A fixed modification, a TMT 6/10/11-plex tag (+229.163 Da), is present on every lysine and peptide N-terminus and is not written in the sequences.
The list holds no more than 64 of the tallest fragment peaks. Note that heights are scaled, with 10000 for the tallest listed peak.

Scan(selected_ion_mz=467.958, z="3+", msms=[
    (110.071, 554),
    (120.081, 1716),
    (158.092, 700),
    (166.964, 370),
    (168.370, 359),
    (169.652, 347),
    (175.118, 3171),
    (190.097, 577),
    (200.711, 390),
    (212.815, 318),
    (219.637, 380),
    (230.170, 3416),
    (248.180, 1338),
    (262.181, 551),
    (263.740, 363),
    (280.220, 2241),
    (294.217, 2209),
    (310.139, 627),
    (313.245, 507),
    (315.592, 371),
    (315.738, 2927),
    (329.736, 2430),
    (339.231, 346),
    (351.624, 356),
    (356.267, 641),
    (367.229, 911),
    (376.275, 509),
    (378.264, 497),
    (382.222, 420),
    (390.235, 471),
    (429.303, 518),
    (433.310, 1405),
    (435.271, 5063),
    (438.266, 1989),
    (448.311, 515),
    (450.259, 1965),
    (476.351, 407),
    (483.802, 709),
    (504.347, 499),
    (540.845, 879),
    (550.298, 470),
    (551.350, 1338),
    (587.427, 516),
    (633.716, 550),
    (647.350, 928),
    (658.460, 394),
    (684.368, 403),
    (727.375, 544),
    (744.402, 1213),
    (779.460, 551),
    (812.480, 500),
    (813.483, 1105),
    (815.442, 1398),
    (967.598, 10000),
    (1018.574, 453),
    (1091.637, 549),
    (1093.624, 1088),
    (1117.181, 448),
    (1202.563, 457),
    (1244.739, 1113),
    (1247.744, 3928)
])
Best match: KAPPDLFR
Conf.: 99%
Modifications: only the fixed ones; Molecular formula: C60[13C]8H110N14[15N]2O15; Explained intensity: 50%; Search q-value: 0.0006; Taxon: Canis lupus; Neutral mass: 1400.852 Da; Order taken from the database: none
Peak labels: 120.081 is imm(F); 158.092 is y1-NH3; 175.118 is y1; 230.170 is cleaved tag; 294.217 is b1^2; 310.139 is internal PPD; 329.736 is b2^2; 378.264 is b3^2; 435.271 is y3; 540.845 is b6^2; 550.298 is y4; 587.427 is b1; 647.350 is y5; 658.460 is b2; 727.375 is y6-NH3; 744.402 is y6; 815.442 is y7; 967.598 is b5

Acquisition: Species sampled: Canis lupus familiaris. Conditions of this sample: strain: MDCK-II. Digest: trypsin. Tandem mass spectra were obtained on Orbitrap Fusion Lumos.